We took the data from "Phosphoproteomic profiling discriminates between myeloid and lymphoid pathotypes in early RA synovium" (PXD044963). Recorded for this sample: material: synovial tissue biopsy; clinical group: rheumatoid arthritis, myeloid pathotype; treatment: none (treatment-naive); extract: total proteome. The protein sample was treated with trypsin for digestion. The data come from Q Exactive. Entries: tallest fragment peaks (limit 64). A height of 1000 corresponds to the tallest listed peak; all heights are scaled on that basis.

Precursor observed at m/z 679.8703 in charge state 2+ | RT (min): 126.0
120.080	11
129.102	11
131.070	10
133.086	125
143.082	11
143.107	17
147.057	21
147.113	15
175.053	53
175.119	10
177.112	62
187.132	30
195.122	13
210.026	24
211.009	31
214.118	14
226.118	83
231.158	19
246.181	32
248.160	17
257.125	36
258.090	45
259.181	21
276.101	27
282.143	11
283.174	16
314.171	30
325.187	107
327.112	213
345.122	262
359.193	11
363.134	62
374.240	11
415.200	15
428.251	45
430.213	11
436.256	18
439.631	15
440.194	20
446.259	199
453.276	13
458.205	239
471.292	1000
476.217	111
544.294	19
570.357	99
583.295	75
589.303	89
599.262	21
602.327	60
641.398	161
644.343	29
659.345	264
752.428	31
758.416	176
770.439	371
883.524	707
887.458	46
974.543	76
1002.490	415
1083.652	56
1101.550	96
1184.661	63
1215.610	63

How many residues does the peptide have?
12 residues.

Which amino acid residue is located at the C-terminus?
K (lysine).

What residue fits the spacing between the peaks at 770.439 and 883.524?
The gap equals 113.085 and corresponds to leucine or isoleucine (L/I), which has a residue mass of 113.084.

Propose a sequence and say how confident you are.
  [Carbamyl]-MTSILEAVPQVK (probable)

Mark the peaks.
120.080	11 [?]
129.102	11 [y(1)-H2O]
131.070	10 [?]
133.086	125 [?]
143.082	11 [?]
143.107	17 [?]
147.057	21 [a(1)]
147.113	15 [y(1)]
175.053	53 [b(1)]
175.119	10 [?]
177.112	62 [?]
187.132	30 [?]
195.122	13 [?]
210.026	24 [?]
211.009	31 [?]
214.118	14 [?]
226.118	83 [internal PQ]
231.158	19 [?]
246.181	32 [y(2)]
248.160	17 [?]
257.125	36 [?]
258.090	45 [b(2)-H2O]
259.181	21 [?]
276.101	27 [b(2)]
282.143	11 [?]
283.174	16 [?]
314.171	30 [internal LEA]
325.187	107 [internal VPQ]
327.112	213 [?]
345.122	262 [b(3)-H2O]
359.193	11 [?]
363.134	62 [b(3)]
374.240	11 [y(3)]
415.200	15 [?]
428.251	45 [?]
430.213	11 [?]
436.256	18 [?]
439.631	15 [?]
440.194	20 [?]
446.259	199 [?]
453.276	13 [?]
458.205	239 [b(4)-H2O]
471.292	1000 [y(4)]
476.217	111 [b(4)]
544.294	19 [?]
570.357	99 [y(5)]
583.295	75 [?]
589.303	89 [b(5)]
599.262	21 [?]
602.327	60 [?]
641.398	161 [y(6)]
644.343	29 [?]
659.345	264 [?]
752.428	31 [y(7)-H2O]
758.416	176 [?]
770.439	371 [y(7)]
883.524	707 [y(8)]
887.458	46 [?]
974.543	76 [?]
1002.490	415 [?]
1083.652	56 [?]
1101.550	96 [?]
1184.661	63 [?]
1215.610	63 [?]

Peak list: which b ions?
b1, b2, b3, b4 and b5.

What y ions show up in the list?
y1, y2, y3, y4, y5, y6, y7 and y8.

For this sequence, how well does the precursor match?
With a calculated m/z of 679.8710, the error comes to -1.1 ppm.

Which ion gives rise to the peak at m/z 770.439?
The peak at m/z 770.439 is the ion y(7), which here means the last 7 residues (EAVPQVK), charge 1+.